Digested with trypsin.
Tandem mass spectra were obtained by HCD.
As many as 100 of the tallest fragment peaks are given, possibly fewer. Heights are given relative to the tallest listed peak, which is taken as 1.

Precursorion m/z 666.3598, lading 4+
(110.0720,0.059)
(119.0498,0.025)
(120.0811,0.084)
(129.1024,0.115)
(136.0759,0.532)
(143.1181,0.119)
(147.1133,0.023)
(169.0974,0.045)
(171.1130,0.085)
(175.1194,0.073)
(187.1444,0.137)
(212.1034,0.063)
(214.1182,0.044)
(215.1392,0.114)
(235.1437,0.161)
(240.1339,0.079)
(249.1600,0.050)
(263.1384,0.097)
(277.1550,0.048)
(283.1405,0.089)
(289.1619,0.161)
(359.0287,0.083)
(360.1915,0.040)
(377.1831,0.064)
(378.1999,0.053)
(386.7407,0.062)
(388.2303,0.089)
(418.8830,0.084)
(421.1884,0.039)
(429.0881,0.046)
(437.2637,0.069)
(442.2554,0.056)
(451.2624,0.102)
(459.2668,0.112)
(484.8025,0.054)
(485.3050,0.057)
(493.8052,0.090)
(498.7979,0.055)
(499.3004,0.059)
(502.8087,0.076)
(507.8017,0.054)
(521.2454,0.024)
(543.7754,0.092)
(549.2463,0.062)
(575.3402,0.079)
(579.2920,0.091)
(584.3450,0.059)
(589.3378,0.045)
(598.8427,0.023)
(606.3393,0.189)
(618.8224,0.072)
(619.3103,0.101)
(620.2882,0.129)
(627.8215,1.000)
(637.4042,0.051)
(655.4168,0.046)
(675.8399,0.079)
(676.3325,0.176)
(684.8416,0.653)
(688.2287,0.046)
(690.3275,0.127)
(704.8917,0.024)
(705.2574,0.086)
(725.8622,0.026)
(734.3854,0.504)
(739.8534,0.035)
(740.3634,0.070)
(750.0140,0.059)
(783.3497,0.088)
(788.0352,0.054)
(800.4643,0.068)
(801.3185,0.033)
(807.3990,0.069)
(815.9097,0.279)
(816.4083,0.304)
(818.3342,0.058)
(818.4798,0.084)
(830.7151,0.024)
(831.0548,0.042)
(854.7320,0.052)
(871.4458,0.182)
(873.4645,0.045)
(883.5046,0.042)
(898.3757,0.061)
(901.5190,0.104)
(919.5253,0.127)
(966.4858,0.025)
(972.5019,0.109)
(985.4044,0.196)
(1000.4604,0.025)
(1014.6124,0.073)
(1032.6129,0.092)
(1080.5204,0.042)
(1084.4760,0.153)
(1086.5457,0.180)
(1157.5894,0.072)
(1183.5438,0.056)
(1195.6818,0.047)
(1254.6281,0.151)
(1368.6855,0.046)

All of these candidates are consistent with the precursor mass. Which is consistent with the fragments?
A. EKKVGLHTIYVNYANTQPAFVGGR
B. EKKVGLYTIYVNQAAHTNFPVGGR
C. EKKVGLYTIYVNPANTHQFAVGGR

C, sequence EKKVGLYTIYVNPANTHQFAVGGR.

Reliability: 99%
Identified fragments:
mz,ion
110.0720,imm H
120.0811,imm F
136.0759,imm Y
143.1181,internal GL-CO
169.0974,internal PA
171.1130,internal GL
175.1194,y1
187.1444,internal TI-CO
212.1034,internal NP
214.1182,internal VN
215.1392,internal TI
235.1437,internal YV-CO
240.1339,b2-H2O
249.1600,internal LY-CO
263.1384,internal YV
277.1550,internal LY
283.1405,internal NPA
289.1619,y3
360.1915,internal LYT-H2O
377.1831,internal YVN
378.1999,internal LYT
388.2303,y4
418.8830,y12³⁺
451.2624,b8-H2O²⁺
459.2668,y5
485.3050,b4
507.8017,b9-H2O²⁺
521.2454,internal PANTH
543.7754,y10²⁺
579.2920,y11²⁺
589.3378,b10-H2O²⁺
606.3393,y6
618.8224,y12-H2O²⁺
619.3103,y12-NH3²⁺
627.8215,y12²⁺
637.4042,b6-H2O
655.4168,b6
675.8399,y13-H2O²⁺
676.3325,y13-NH3²⁺
684.8416,y13²⁺
704.8917,b12²⁺
725.8622,y14-NH3²⁺
734.3854,y7
800.4643,b7-H2O
807.3990,y15-NH3²⁺
815.9097,y15²⁺
816.4083,y15²⁺ iso1
818.4798,b7
871.4458,y8
901.5190,b8-H2O
919.5253,b8
972.5019,y9
1014.6124,b9-H2O
1032.6129,b9
1086.5457,y10
1157.5894,y11
1195.6818,b10
1254.6281,y12
1368.6855,y13